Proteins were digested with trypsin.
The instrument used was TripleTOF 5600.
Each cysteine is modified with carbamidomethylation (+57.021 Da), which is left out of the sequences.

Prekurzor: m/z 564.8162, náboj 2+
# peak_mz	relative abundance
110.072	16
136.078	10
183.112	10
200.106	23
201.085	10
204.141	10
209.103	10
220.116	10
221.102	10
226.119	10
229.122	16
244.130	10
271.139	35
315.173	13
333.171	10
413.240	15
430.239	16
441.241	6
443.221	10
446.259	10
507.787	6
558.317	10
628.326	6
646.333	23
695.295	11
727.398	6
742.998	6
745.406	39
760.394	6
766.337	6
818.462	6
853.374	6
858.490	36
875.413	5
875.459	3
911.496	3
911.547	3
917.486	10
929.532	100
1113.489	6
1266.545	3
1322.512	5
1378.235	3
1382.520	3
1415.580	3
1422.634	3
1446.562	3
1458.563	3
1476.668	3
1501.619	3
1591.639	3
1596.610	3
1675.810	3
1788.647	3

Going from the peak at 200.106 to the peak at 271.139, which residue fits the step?
Subtraction gives 71.033, which matches the residue mass of alanine (A) (71.037).

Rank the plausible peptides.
{"AQALVEALEGK": "very strong"}

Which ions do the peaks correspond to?
y3: 333.171
y4: 446.259
y6: 646.333
y7: 745.406
y8: 858.490
y9: 929.532
b2: 200.106
b3: 271.139
y6-H2O: 628.326
y7-H2O: 727.398
internal-EA: 201.085
internal-ALVE: 413.240